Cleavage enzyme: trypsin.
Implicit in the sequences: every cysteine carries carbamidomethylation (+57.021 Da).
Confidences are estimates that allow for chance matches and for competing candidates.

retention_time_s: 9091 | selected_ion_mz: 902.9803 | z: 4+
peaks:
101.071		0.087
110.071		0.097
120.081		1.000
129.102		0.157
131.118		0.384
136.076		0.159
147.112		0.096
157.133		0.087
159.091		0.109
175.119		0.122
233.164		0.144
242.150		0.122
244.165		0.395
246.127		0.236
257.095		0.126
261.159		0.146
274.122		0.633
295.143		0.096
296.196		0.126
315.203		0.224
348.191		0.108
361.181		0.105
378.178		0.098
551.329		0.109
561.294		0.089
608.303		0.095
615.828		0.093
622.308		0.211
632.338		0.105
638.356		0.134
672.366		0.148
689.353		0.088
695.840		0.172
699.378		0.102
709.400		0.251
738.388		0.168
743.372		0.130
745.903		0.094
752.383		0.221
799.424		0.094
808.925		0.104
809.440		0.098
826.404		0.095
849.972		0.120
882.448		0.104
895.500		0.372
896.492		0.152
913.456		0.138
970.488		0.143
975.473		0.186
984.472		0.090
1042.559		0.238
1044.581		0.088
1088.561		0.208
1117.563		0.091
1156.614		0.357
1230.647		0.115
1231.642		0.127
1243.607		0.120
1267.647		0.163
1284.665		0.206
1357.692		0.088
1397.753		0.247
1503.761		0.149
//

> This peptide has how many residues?
32 residues.

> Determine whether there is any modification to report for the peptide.
No modification to report.

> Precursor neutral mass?
The value is 3607.892 Da, the product of (m/z − 1.00728) and 4.

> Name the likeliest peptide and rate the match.
ICLGESIARNELFLFFTSILQNFSVASHVAPK
Posterior probability: 0.99

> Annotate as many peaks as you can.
[(147.11, "y1"), (244.17, "y2"), (315.20, "y3"), (551.33, "y5"), (638.36, "y6"), (709.40, "y7"), (895.50, "y9"), (1042.56, "y10"), (348.19, "y10³⁺"), (1156.61, "y11"), (1284.67, "y12"), (1397.75, "y13"), (699.38, "y13²⁺"), (799.42, "y15²⁺"), (849.97, "y16²⁺"), (274.12, "b2"), (1243.61, "b11"), (622.31, "b11²⁺"), (1503.76, "b13"), (752.38, "b13²⁺"), (808.93, "b14²⁺"), (882.45, "b15²⁺"), (1357.69, "b23²⁺"), (129.10, "y1-H2O"), (1267.65, "y12-NH3"), (1044.58, "y19-H2O²⁺"), (826.40, "b8-H2O"), (743.37, "b13-H2O²⁺"), (246.13, "a2"), (233.16, "internal LF-CO"), (242.15, "internal LQ"), (261.16, "internal LF"), (295.14, "internal FF"), (101.07, "imm Q"), (110.07, "imm H"), (120.08, "imm F")]

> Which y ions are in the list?
y1, y2, y3, y5, y6, y7, y9, y10, y11, y12, y13, y15 and y16.

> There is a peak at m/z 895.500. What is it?
The ion y9 gives the peak at m/z 895.500; it corresponds to the last 9 residues (SVASHVAPK), charge 1+.

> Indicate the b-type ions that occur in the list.
b2, b11, b13, b14, b15 and b23.